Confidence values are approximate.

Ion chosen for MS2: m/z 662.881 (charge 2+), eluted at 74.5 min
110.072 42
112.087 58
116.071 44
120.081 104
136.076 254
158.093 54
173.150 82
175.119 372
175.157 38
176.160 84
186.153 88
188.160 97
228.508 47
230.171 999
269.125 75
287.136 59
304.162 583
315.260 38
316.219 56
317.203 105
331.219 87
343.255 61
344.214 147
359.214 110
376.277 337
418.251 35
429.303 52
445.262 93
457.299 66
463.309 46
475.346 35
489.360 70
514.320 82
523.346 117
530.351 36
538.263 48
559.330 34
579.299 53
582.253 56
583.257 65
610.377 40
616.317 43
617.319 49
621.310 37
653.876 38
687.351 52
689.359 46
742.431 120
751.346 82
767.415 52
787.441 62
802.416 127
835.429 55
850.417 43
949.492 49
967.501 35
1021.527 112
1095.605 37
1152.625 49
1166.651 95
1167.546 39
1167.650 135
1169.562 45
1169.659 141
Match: [TMT6plex]-SQIEDFK[TMT6plex], 60%; else [TMT6plex]-SQLDEFK[TMT6plex], 35%
The fragments do not clearly separate these candidates.
Observed mass: 1323.747 Da
Identified fragments under the best match: 230.171 intact tag, 376.277 y1, 802.416 b5, 523.346 y2, 317.203 b1, 120.081 immonium F, 445.262 b2, 767.415 y4, 949.492 b6, 653.876 prec-H2O^2, 530.351 a3

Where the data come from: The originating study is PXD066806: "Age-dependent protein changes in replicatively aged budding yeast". The biological material was derived from Saccharomyces cerevisiae. The sample: strain: BY4743 (diploid); material: isolated nuclei. Proteins were subjected to digestion with trypsin. What were the spectra measured on? Q Exactive.